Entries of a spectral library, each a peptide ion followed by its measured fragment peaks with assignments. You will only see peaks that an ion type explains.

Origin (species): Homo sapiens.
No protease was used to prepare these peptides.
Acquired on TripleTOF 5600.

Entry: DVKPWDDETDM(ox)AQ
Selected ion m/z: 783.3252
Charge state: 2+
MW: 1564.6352
mz	int %	assignment
130.05	91.17	y1-NH3
147.07	62.27	y1
218.12	66.02	y2
741.35	49.47	b6
985.42	42.63	b8
1159.45	55.43	y10-CH4SO
1201.52	100.00	b10
1223.45	78.42	y10
1348.53	46.69	b11
1419.55	38.50	b12
//
Confidence in the match: 99%

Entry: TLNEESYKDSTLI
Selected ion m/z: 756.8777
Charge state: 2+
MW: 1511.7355
mz	int %	assignment
187.15	100.00	a2
215.14	34.16	b2
245.19	44.53	y2
329.18	21.91	b3
458.22	23.52	b4
676.38	25.20	y6
839.45	46.46	y7
926.47	21.81	y8
1055.53	22.61	y9
1250.55	23.82	b11-H2O
1268.57	29.76	b11
1298.62	24.12	y11
//
Confidence in the match: 99%

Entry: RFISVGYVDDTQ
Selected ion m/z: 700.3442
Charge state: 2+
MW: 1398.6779
mz	int %	assignment
130.05	8.58	y1-NH3
136.08	4.53	imm Y
147.08	15.83	y1
248.12	14.87	y2
389.27	8.52	a3
417.26	9.55	b3
431.18	2.13	int(VDDT)
478.18	5.57	y4
486.28	4.88	b4-H2O
504.29	4.04	b4
575.37	9.39	a5
577.25	6.78	y5
603.36	27.81	b5
660.39	23.86	b6
691.34	3.09	precursor-H2O 2+
795.46	36.17	a7
797.33	2.51	y7
823.45	66.23	b7
894.52	45.28	a8
922.52	55.18	b8
983.44	3.97	y9
1037.55	55.39	b9
1134.54	6.24	b10-H2O
1152.57	100.00	b10
1225.62	11.35	a11
1235.62	7.90	b11-H2O
1253.62	58.35	b11
//
Confidence in the match: 99%